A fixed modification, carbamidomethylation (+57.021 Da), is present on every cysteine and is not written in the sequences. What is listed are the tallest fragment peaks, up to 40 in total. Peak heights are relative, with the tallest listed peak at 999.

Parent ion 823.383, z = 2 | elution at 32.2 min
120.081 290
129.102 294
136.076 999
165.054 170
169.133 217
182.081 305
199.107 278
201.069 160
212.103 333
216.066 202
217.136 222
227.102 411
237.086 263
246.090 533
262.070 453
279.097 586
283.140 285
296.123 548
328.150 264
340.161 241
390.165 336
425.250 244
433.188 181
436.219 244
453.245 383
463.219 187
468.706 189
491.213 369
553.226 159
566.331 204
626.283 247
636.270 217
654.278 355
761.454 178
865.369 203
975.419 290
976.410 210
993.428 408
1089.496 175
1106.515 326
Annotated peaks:
182.081,y1+
296.123,y2+
199.107,b2+
328.150,b3+
491.213,b4+
654.278,b5+
865.369,b7+
993.428,b9+
1106.515,b10+
279.097,y2-NH3+
636.270,b5-H2O+
975.419,b9-H2O+
976.410,b9-NH3+
1089.496,b10-NH3+
463.219,a4+
626.283,a5+
212.103,PN internal
227.102,PE internal
246.090,MN internal
283.140,PNA internal
340.161,PNAG internal
390.165,PEY internal
453.245,PNAGL internal
553.226,PEYY internal
566.331,PNAGLI internal
136.076,immonium Y
Candidate: TPEYYPNAGLIMNY, confident, 99%
Formula: C76H108N16O23S | Explained intensity: 73% | Backbone bonds with an ion: 9 of 13 | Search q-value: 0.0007 | Protein: Apolipoprotein(a) (LPA, P08519) | Organism: Homo sapiens | Neutral mass: 1644.751 Da

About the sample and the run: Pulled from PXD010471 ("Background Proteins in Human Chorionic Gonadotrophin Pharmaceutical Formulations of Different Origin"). organism=Homo sapiens. Protease used: trypsin. Acquisition details: instrument Q Exactive, fragmentation HCD.